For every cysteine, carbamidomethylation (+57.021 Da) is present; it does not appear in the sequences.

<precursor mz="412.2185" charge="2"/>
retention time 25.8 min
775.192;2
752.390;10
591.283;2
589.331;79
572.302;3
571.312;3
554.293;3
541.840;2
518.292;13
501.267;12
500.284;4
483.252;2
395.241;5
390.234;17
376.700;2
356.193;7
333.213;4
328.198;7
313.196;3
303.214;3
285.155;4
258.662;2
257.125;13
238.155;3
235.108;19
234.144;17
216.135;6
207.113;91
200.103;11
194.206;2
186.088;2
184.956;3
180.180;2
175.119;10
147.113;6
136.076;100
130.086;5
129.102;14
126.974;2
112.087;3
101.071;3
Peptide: AYAQGVSK, 0.99
Formula: C36H58N10O12; Monoisotopic mass: 822.4236 Da; Explained intensity: 88%; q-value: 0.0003; Precursor neutral mass: 822.422 Da; Residues the ladder does not order: none
Ions assigned:
101.071: immonium Q
129.102: y1-H2O
130.086: y1-NH3
136.076: immonium Y
147.113: y1
186.088: internal-QG
200.103: internal-AQ
207.113: a2
216.135: y2-H2O
234.144: y2
235.108: b2
257.125: internal-AQG
285.155: internal-QGV
333.213: y3
356.193: internal-AQGV
376.700: y7++
390.234: y4
500.284: y5-H2O
501.267: y5-NH3
518.292: y5
572.302: y6-NH3
589.331: y6
752.390: y7

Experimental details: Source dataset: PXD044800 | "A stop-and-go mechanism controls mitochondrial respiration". Sample from Saccharomyces cerevisiae. Sample details: material: mitochondria. Digestion was done with trypsin. Note that the instrument was Orbitrap Exploris 480.